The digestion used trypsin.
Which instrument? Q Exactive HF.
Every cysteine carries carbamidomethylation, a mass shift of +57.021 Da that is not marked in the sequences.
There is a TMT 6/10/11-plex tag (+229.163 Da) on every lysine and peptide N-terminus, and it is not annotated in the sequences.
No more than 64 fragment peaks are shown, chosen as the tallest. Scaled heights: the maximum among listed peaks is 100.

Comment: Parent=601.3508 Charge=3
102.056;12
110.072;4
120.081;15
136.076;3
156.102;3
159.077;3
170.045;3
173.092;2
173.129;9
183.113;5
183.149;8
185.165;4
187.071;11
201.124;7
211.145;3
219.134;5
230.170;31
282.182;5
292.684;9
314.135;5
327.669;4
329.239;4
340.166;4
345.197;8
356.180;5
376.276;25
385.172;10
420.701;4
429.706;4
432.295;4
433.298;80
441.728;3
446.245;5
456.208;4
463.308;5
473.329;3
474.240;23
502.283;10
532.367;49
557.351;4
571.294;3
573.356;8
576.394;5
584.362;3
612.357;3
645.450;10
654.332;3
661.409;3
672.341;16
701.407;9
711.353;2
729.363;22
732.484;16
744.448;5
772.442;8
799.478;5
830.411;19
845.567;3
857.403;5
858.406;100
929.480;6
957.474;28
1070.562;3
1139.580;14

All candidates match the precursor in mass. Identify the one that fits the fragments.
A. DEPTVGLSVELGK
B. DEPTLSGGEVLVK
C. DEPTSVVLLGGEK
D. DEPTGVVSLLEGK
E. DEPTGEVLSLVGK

Selected: E, DEPTGEVLSLVGK.

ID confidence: 0.99
Marked peaks: {"y1 +K": 376.276, "y2 +G": 433.298, "y3 +V": 532.367, "y4 +L": 645.450, "y5 +S": 732.484, "y6 +L": 845.567, "b1 +D": 345.197, "b2 +E": 474.240, "b3 +P": 571.294, "b4 +T": 672.341, "b5 +G": 729.363, "b6 +E": 858.406, "b7 +V": 957.474, "b8 +L": 1070.562, "b4-H2O": 654.332, "b5-H2O": 711.353, "b9-H2O": 1139.580, "a2": 446.245, "a6": 830.411, "a7": 929.480, "int TG": 159.077, "int LS-CO": 173.129, "int LS-H2O": 183.113, "int GE": 187.071, "int LS": 201.124, "int EPTG": 385.172, "imm. E": 102.056, "intact tag": 230.170}